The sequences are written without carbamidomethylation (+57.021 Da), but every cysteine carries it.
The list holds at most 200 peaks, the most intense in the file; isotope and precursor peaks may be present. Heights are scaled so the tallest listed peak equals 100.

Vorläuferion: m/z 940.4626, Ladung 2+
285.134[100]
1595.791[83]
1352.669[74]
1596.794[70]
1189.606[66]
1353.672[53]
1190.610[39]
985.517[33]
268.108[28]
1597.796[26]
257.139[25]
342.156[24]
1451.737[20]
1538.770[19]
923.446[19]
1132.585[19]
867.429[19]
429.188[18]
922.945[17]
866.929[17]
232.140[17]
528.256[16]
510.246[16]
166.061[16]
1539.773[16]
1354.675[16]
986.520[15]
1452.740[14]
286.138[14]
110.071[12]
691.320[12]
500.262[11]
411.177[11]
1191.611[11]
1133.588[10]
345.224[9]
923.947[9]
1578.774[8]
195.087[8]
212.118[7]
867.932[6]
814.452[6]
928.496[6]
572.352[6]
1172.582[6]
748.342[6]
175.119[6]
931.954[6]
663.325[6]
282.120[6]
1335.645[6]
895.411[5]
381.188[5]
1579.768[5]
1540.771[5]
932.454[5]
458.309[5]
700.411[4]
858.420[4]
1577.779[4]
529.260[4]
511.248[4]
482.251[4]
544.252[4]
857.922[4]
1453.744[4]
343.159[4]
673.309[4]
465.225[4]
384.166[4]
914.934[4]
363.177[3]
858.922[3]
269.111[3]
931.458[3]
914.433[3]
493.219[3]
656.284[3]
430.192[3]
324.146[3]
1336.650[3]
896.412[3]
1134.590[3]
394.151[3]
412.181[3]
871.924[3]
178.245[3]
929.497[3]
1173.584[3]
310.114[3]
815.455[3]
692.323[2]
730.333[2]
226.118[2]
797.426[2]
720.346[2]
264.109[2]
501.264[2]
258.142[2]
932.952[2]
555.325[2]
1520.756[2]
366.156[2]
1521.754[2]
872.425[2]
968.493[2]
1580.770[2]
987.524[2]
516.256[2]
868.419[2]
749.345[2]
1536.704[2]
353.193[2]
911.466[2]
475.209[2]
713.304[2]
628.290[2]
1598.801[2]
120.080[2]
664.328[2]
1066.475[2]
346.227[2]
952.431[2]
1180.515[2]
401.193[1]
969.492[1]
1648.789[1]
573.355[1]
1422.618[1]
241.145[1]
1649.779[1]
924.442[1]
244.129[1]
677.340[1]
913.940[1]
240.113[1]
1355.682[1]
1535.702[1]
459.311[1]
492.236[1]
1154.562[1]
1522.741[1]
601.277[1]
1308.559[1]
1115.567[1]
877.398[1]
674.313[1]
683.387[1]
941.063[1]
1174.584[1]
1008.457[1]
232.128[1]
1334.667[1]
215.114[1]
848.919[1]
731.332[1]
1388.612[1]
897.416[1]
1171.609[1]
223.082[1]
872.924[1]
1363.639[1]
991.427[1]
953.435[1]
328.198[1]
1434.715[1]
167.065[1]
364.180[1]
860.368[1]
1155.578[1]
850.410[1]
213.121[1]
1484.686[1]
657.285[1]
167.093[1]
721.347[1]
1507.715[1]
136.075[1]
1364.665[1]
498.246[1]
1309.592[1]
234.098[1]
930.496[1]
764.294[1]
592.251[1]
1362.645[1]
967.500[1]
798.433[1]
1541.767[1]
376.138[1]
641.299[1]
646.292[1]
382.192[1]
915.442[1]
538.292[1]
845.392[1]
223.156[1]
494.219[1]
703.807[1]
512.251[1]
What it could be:
- FHGSVYGFGNNQNLIGR: confident
Modifications: none
Monoisotopic mass: 1878.9125 Da
Mass error: -1.0 ppm
Cleavages seen: 16 of 16
Neutral mass: 1878.911 Da
Order not shown by the fragments: none
Fragment matches:
ion	m/z
immonium H	110.071
immonium F	120.080
immonium Y	136.075
int(HG-CO)	167.093
y1	175.119
int(HG)	195.087
y2-NH3	215.114
int(GSV-H2O)	226.118
y2	232.140
int(GSV)	244.129
a2	257.139
a2 isotope	258.142
int(HGS-H2O)	264.109
int(HGS)	282.120
b2	285.134
b2 isotope	286.138
b3-H2O	324.146
y3-NH3	328.198
b3	342.156
b3 isotope	343.159
y3	345.224
y3 isotope	346.227
int(HGSV)	381.188
int(HGSV) isotope	382.192
a4	401.193
b4-H2O	411.177
b4-H2O isotope	412.181
b4	429.188
b4 isotope	430.192
y4	458.309
y4 isotope	459.311
a5	500.262
a5 isotope	501.264
b5-H2O	510.246
b5-H2O isotope	511.248
b5-H2O 2nd isotope	512.251
b5	528.256
b5 isotope	529.260
y5-NH3	555.325
y5	572.352
y5 isotope	573.355
a6	663.325
a6 isotope	664.328
b6-H2O	673.309
b6-H2O isotope	674.313
y6-NH3	683.387
b6	691.320
b6 isotope	692.323
y6	700.411
a7	720.346
a7 isotope	721.347
b7-H2O	730.333
b7-H2O isotope	731.332
b7	748.342
b7 isotope	749.345
y7-NH3	797.426
y7-NH3 isotope	798.433
y7	814.452
y7 isotope	815.455
y16-H2O++	857.922
y16-H2O++ isotope	858.420
y16-H2O++ 2nd isotope	858.922
y16++	866.929
y16++ isotope	867.429
y16++ 2nd isotope	867.932
b8-H2O	877.398
b8	895.411
b8 isotope	896.412
b8 2nd isotope	897.416
y8-NH3	911.466
a9	924.442
y8	928.496
y8 isotope	929.497
y8 2nd isotope	930.496
prec-H2O++	931.458
prec-NH3++	931.954
prec-NH3++ isotope	932.454
prec-NH3++ 2nd isotope	932.952
b9	952.431
b9 isotope	953.435
y9-NH3	968.493
y9-NH3 isotope	969.492
y9	985.517
y9 isotope	986.520
y9 2nd isotope	987.524
b10	1066.475
y10-NH3	1115.567
y10	1132.585
y10 isotope	1133.588
y10 2nd isotope	1134.590
y11-NH3	1172.582
y11-NH3 isotope	1173.584
y11-NH3 2nd isotope	1174.584
b11	1180.515
y11	1189.606
y11 isotope	1190.610
y11 2nd isotope	1191.611
y12-NH3	1335.645
y12-NH3 isotope	1336.650
y12	1352.669
y12 isotope	1353.672
y12 2nd isotope	1354.675
y12 3rd isotope	1355.682
b13	1422.618
y13-NH3	1434.715
y13	1451.737
y13 isotope	1452.740
y13 2nd isotope	1453.744
a14	1507.715
y14-H2O	1520.756
y14-H2O isotope	1521.754
b14	1535.702
b14 isotope	1536.704
y14	1538.770
y14 isotope	1539.773
y14 2nd isotope	1540.771
y14 3rd isotope	1541.767
y15-H2O	1577.779
y15-NH3	1578.774
y15-NH3 isotope	1579.768
y15-NH3 2nd isotope	1580.770
y15	1595.791
y15 isotope	1596.794
y15 2nd isotope	1597.796
y15 3rd isotope	1598.801
b15	1648.789
b15 isotope	1649.779

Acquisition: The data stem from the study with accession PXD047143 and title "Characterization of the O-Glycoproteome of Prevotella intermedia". Origin (species): Prevotella intermedia ATCC 25611 = DSM 20706. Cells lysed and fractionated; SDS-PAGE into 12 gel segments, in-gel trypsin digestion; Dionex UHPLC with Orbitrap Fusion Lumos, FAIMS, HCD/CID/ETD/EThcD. Sample details: strain: ATCC 25611. The sample was digested using trypsin. These spectra were measured on Orbitrap Fusion Lumos.